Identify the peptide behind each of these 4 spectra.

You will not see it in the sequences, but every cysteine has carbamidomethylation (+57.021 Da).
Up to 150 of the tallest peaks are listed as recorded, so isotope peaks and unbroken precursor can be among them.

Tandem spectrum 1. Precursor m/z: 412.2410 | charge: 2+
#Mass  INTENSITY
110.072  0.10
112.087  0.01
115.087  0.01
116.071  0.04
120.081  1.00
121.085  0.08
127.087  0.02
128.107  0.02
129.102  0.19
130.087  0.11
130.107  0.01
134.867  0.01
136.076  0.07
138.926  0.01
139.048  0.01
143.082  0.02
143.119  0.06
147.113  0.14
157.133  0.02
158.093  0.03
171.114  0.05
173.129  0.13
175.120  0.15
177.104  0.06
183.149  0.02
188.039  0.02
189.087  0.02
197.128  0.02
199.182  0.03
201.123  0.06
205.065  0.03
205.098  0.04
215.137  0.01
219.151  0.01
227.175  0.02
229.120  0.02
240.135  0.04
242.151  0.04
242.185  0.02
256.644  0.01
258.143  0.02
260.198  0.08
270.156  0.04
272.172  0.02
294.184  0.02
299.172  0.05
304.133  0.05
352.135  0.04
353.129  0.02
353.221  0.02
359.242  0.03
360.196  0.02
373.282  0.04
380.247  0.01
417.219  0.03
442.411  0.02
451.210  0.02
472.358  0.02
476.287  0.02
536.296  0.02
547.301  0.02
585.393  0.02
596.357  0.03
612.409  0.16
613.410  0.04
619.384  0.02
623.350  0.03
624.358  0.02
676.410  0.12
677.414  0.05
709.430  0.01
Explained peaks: 147.113 y1 +K, 260.198 y2 +L, 373.282 y3 +L, 472.358 y4 +V, 619.384 y5 +M(ox), 676.410 y6 +G, 205.098 b2 +FG, 352.135 b3 +M(ox), 451.210 b4 +V, 129.102 y1-18, 130.087 y1-17, 242.185 y2-18, 612.409 y6-64, 177.104 a2, 199.182 internal LL-28, 205.065 internal GM(ox), 227.175 internal LL, 304.133 internal GM(ox)V, 360.196 internal M(ox)VL, 417.219 internal GM(ox)VL, 120.081 F immonium, 121.085 F immonium isotope, 130.107 y1-18 isotope, 613.410 y6-64 isotope, 677.414 y6 isotope
Top hit: FGM(ox)VLLK
Confidence: 99%
Competing matches: none found
Bond coverage: 6 of 6; Species: Homo sapiens

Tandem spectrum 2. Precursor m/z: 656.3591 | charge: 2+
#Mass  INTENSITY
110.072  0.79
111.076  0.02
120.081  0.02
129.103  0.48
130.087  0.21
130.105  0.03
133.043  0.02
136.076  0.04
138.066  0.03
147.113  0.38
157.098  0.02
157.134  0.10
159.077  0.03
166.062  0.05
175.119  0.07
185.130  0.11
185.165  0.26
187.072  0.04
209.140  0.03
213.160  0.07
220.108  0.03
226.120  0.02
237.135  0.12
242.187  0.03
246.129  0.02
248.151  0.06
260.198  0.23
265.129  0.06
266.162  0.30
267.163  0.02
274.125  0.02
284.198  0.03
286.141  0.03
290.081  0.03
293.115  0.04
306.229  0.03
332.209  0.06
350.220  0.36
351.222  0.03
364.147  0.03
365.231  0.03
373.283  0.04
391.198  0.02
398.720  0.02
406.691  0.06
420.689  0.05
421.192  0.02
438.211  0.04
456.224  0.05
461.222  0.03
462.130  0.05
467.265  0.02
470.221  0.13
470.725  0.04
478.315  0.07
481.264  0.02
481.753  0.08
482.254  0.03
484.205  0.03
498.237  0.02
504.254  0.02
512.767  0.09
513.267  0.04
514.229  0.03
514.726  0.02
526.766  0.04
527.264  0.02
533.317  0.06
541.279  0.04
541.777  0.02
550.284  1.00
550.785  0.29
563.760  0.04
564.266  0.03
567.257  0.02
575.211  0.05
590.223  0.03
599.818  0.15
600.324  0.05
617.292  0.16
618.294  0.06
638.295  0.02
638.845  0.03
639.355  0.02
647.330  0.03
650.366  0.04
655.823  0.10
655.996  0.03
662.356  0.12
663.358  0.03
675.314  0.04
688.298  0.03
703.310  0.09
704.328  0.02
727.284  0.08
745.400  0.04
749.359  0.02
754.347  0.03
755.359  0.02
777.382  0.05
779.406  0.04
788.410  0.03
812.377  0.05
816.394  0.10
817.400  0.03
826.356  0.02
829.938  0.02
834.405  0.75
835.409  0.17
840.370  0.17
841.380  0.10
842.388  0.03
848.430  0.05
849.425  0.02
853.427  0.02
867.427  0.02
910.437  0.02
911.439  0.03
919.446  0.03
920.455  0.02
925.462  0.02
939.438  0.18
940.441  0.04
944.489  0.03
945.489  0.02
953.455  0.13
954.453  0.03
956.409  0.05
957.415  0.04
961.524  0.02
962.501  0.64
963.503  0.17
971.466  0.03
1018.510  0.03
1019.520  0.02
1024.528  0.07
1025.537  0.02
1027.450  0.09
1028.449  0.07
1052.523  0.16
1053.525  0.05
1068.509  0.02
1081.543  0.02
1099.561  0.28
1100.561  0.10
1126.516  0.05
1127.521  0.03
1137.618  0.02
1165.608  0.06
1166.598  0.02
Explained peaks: 147.113 y1 +K, 260.198 y2 +L, 373.283 y3 +I, 533.317 y4 +C, 662.356 y5 +E, 777.382 y6 +D, 834.405 y7 +G, 962.501 y8 +K, 481.753 y8^2, 1099.561 y9 +H, 550.284 y9^2, 599.818 y10^2 +V, 213.160 b2 +IV, 350.220 b3 +H, 478.315 b4 +K, 650.366 b6 +GD, 779.406 b7 +E, 939.438 b8 +C, 470.221 b8^2, 1052.523 b9 +I, 526.766 b9^2, 1165.608 b10 +L, 129.103 y1-18, 130.087 y1-17, 242.187 y2-18, 816.394 y7-18, 944.489 y8-18, 1081.543 y9-18, 541.279 y9-18^2, 332.209 b3-18, 461.222 b8-18^2, 185.165 a2, 911.439 a8, 1024.528 a9, 1137.618 a10, 209.140 internal VH-28, 237.135 internal VH, 246.129 internal CI-28, 266.162 internal HK, 274.125 internal CI, 290.081 internal EC, 365.231 internal VHK, 438.211 internal HKGD, 462.130 internal GDEC, 110.072 H immonium, 133.043 C(cam) immonium, 111.076 H immonium isotope, 130.105 y1-18 isotope, 267.163 internal HK isotope, 351.222 b3 isotope, 470.725 b8^2 isotope, 482.254 y8^2 isotope, 527.264 b9^2 isotope, 541.777 y9-18^2 isotope, 550.785 y9^2 isotope, 600.324 y10^2 isotope, 663.358 y5 isotope, 817.400 y7-18 isotope, 835.409 y7 isotope, 940.441 b8 isotope, 945.489 y8-18 isotope, 963.503 y8 isotope, 1025.537 a9 isotope, 1053.525 b9 isotope, 1100.561 y9 isotope
Top hit: IVHKGDECILK
Confidence: 99%
Competing matches: none found
Bond coverage: 10 of 10; Species: Homo sapiens

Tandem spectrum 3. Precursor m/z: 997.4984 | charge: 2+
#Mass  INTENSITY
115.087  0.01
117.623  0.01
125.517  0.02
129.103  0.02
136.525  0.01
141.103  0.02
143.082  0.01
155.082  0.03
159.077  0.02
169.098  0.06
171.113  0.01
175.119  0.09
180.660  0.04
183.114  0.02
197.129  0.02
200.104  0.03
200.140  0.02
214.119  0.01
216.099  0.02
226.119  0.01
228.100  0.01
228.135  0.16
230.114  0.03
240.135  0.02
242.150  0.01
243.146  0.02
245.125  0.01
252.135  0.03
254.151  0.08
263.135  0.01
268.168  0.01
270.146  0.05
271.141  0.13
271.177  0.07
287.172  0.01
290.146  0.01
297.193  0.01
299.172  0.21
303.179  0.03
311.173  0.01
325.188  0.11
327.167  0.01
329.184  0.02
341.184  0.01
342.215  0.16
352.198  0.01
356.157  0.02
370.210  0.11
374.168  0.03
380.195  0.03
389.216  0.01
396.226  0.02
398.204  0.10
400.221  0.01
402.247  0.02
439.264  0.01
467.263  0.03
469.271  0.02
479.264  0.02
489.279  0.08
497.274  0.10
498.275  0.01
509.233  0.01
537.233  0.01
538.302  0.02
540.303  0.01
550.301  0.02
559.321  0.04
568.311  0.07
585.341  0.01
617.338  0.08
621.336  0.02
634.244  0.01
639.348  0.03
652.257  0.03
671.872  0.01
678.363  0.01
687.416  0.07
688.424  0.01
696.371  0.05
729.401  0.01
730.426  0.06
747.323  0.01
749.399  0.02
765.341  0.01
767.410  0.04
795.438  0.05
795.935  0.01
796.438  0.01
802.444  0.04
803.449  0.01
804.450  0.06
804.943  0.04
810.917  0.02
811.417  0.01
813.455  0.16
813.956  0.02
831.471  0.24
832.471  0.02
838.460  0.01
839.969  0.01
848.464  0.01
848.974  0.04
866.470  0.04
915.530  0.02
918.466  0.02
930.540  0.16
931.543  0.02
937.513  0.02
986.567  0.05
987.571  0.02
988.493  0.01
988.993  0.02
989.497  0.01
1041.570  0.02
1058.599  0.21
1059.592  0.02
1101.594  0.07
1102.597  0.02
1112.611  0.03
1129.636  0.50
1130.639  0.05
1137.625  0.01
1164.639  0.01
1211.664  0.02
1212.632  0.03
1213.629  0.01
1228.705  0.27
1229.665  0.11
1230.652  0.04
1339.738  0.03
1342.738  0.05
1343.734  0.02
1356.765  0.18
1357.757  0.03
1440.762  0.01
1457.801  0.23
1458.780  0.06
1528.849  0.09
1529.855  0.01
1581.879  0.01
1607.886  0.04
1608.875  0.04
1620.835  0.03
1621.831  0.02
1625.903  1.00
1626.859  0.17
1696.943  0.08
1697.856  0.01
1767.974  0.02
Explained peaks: 175.119 y1 +R, 290.146 y2 +D, 389.216 y3 +V, 559.321 y5 +GL, 687.416 y6 +K, 802.444 y7 +D, 915.530 y8 +I, 986.567 y9 +A, 1101.594 y10 +D, 1342.738 y12 +IQ, 671.872 y12^2, 1620.835 y14 +YD, 810.917 y14^2, 918.466 y16^2 +SQ, 159.077 b2 +TG, 374.168 b4 +SQ, 537.233 b5 +Y, 652.257 b6 +D, 765.341 b7 +I, 1212.632 y11-17, 228.100 b3-18, 356.157 b4-18, 634.244 b6-18, 509.233 a5, 988.493 parent-18^2, 988.993 parent-17^2, 688.424 y6 isotope, 803.449 y7 isotope, 811.417 y14^2 isotope, 987.571 y9 isotope, 989.497 parent-17^2 isotope, 1102.597 y10 isotope, 1213.629 y11-17 isotope, 1343.734 y12 isotope, 1621.831 y14 isotope
Top hit: TGSQYDIQDAIDKGLVDR
Confidence: 90%
Competing matches: none found
Bond coverage: 14 of 17; Species: Homo sapiens

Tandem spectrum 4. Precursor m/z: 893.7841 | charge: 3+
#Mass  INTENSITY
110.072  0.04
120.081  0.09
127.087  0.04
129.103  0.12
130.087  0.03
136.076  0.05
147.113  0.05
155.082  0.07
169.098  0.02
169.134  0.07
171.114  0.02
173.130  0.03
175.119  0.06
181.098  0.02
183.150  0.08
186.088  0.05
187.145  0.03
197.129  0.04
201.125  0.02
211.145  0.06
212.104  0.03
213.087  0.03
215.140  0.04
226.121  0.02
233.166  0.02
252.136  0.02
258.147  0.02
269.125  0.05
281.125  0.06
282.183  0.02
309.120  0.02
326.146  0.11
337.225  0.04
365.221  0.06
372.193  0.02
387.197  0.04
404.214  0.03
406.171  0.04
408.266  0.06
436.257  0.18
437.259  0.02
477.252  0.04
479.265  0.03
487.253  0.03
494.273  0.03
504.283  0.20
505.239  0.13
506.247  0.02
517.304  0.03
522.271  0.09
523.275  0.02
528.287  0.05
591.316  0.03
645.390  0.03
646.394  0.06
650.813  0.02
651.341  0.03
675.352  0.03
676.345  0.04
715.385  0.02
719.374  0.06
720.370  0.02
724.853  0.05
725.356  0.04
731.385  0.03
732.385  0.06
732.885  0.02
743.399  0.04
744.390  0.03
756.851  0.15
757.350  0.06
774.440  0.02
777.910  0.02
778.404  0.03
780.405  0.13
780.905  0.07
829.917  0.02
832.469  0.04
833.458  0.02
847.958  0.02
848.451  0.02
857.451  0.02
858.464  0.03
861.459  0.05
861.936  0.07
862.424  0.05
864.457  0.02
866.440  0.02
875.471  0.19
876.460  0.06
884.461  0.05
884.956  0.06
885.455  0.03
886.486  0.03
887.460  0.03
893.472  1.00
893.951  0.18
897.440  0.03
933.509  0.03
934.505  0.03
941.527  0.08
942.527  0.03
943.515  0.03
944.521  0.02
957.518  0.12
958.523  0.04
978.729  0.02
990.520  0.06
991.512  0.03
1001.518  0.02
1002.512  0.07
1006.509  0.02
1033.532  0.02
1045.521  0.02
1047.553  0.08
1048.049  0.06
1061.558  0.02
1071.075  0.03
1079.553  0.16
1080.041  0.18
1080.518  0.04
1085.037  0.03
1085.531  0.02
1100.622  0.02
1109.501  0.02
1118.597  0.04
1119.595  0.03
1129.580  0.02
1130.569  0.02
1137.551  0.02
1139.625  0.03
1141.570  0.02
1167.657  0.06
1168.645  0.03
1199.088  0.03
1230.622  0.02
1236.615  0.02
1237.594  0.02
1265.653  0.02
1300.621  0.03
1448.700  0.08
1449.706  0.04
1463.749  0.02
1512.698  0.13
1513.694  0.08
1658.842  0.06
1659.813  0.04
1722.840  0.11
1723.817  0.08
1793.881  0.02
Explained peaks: 147.113 y1 +K, 404.214 y3 +QE, 517.304 y4 +L, 645.390 y5 +K, 774.440 y6 +E, 990.520 y8 +SE, 1137.551 y9 +M(ox), 1300.621 y10 +Y, 650.813 y10^2, 1512.698 y12 +PD, 756.851 y12^2, 1722.840 y14 +PL, 861.936 y14^2, 1793.881 y15 +A, 897.440 y15^2, 1002.512 y17^2 +PL, 1079.553 y19^2 +PG, 155.082 b2 +GP, 212.104 b3 +G, 326.146 b4 +N, 522.271 b6 +PV, 676.345 b8 +PG, 886.486 b10 +PL, 957.518 b11 +A, 1167.657 b13 +PL, 129.103 y1-18, 130.087 y1-17, 258.147 y2-18, 387.197 y3-17, 487.253 y8-17^2, 1236.615 y10-64, 1448.700 y12-64, 724.853 y12-64^2, 1658.842 y14-64, 829.917 y14-64^2, 1047.553 y19-64^2, 309.120 b4-17, 406.171 b5-17, 505.239 b6-17, 1129.580 b22-18^2, 127.087 a2, 494.273 a6, 252.136 internal PGP, 269.125 internal PGN, 282.183 internal PLA, 365.221 internal PGPL, 436.257 internal PGPLA, 136.076 Y immonium, 437.259 internal PGPLA isotope, 506.247 b6-17 isotope, 523.275 b6 isotope, 725.356 y12-64^2 isotope, 757.350 y12^2 isotope, 958.523 b11 isotope, 1048.049 y19-64^2 isotope, 1449.706 y12-64 isotope, 1513.694 y12 isotope
Top hit: GPGNPVPGPLAPLPDYM(ox)SEEKLQEK
Confidence: 98%
Competing matches: none found
Bond coverage: 16 of 24; Species: Homo sapiens

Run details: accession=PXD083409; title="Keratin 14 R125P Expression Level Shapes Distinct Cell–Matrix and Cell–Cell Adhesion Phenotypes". The sample material stems from Homo sapiens. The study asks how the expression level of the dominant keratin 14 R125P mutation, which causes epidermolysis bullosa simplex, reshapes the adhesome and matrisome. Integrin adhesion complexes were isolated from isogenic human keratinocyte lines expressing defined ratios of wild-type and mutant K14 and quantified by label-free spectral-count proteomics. Proteolysis was carried out with trypsin. Run on Q Exactive HF.